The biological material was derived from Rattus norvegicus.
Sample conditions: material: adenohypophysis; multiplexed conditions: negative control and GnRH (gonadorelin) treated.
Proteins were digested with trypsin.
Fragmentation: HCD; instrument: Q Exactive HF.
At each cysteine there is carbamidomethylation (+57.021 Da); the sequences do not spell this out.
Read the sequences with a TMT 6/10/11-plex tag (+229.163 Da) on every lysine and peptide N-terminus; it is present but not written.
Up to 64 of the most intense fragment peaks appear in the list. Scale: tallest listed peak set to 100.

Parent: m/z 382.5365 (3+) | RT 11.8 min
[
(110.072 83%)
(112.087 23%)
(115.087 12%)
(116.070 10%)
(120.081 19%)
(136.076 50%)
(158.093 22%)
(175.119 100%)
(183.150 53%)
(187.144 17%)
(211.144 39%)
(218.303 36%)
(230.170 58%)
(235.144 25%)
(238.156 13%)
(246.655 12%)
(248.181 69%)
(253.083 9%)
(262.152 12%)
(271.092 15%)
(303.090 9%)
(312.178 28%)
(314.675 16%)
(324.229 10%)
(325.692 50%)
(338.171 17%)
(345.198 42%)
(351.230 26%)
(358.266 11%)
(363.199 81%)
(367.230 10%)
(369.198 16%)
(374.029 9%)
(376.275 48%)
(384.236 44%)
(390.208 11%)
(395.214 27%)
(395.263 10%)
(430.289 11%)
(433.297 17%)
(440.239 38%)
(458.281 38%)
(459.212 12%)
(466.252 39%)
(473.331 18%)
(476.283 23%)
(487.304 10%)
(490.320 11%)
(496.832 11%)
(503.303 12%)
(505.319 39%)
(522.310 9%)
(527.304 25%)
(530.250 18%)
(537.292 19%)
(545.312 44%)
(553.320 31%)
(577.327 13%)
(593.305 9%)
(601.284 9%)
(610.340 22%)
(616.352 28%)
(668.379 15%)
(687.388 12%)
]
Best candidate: DLSAAM[Oxidation]HR
Est. probability: 99%
Molecular formula: C44[13C]4H81N14[15N]O15S
Precursor error: +1.3 ppm
Intensity explained: 38%
Observed mass: 1144.588 Da
Order taken from the database: none
Labelled peaks: 175.12 (y1) | 312.18 (y2) | 459.21 (y3) | 530.25 (y4) | 601.28 (y5) | 345.20 (b1) | 458.28 (b2) | 545.31 (b3) | 616.35 (b4) | 687.39 (b5) | 158.09 (y1-NH3) | 395.21 (y3-CH4SO) | 466.25 (y4-CH4SO) | 537.29 (y5-CH4SO) | 527.30 (b3-H2O) | 430.29 (a2) | 110.07 (immonium H) | 112.09 (immonium R-NH3) | 230.17 (whole tag)